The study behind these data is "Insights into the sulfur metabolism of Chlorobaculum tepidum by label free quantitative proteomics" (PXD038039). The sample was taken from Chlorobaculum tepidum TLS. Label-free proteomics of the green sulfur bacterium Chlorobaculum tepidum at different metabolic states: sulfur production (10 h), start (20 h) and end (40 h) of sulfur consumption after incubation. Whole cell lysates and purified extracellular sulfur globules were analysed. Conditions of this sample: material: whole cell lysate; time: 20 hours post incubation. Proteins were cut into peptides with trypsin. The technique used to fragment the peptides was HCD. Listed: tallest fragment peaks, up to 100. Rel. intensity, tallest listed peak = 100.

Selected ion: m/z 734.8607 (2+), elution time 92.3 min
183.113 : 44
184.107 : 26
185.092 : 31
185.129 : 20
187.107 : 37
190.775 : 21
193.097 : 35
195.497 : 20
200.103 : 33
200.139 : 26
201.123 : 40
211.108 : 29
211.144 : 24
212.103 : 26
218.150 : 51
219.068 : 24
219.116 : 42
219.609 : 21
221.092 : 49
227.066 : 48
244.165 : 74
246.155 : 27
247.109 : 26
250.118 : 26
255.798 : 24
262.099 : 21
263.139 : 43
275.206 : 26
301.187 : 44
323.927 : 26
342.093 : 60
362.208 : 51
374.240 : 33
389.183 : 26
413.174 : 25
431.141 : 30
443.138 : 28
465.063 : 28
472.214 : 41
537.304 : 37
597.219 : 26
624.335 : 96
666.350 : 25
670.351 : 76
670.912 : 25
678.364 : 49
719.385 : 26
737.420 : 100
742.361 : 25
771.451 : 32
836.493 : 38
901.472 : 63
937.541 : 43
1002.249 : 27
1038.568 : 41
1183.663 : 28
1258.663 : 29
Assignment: EDDATTVISYGVAK (99%)
Precursor error: -1.7 ppm
Matched intensity: 29%
Backbone bonds with an ion: 8 of 13
Measured neutral mass: 1467.707 Da
Residues the ladder does not order: E1-A4, G11-V12, A13-K14
Ion assignments:
| m/z | ion |
|---|---|
| 200.139 | y2-H2O |
| 201.123 | y2-NH3 |
| 218.150 | y2 |
| 227.066 | b2-H2O |
| 342.093 | b3-H2O |
| 374.240 | y4 |
| 431.141 | b4 |
| 537.304 | y5 |
| 624.335 | y6 |
| 737.420 | y7 |
| 836.493 | y8 |
| 937.541 | y9 |